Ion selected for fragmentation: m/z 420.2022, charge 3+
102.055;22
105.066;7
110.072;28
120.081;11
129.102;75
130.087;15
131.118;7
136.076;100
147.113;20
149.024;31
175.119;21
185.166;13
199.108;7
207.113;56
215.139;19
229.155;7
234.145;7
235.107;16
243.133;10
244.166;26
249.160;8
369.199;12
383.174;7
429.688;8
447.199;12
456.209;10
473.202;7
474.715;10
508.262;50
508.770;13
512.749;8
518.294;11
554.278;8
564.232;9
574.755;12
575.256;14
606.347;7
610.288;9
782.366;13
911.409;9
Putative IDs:
1) AYLENNGQGHR	0.99
PTMs: none | Formula: C52H79N19O18 | Precursor error: -0.2 ppm | Bonds covered: 6 of 10 | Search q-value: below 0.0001 | Neutral mass: 1257.585 Da | Stretches of unproven order: A1-Y2, G7-Q8, G9-H10
Peak identities: 102.06 -> immonium E; 110.07 -> immonium H; 136.08 -> immonium Y; 175.12 -> y1; 207.11 -> a2; 215.14 -> int(LE-CO); 235.11 -> b2; 243.13 -> int(LE); 369.20 -> y3; 383.17 -> y7-NH3²⁺; 447.20 -> y8-H2O²⁺; 456.21 -> y8²⁺; 512.75 -> y9²⁺; 554.28 -> y5; 782.37 -> y7; 911.41 -> y8

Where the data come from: Sampled organism(s): Nematostella vectensis. For digestion, trypsin was used. Measured on Q Exactive (HCD).